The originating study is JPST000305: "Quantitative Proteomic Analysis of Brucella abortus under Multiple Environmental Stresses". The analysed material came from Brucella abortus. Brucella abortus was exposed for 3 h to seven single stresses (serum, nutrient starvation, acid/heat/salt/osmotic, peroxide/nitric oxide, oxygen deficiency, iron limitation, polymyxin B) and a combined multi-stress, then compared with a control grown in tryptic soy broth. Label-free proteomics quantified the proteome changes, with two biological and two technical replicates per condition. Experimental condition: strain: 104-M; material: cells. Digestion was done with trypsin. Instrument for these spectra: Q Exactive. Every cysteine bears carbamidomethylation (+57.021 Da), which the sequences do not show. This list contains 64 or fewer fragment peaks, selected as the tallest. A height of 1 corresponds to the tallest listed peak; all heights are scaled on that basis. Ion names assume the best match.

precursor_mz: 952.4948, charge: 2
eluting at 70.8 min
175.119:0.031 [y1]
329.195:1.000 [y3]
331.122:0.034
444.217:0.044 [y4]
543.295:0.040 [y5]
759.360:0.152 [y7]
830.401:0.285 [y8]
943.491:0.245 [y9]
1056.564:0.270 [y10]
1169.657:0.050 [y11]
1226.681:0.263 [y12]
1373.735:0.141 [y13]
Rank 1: LSSDQFGLLLASEVDPGR
Reliability: 99%
Explained intensity: 99% | Bond coverage: 11 of 17 | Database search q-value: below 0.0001 | Precursor neutral mass: 1902.975 Da | Residues the ladder does not order: L1-Q5, S12-E13, P16-G17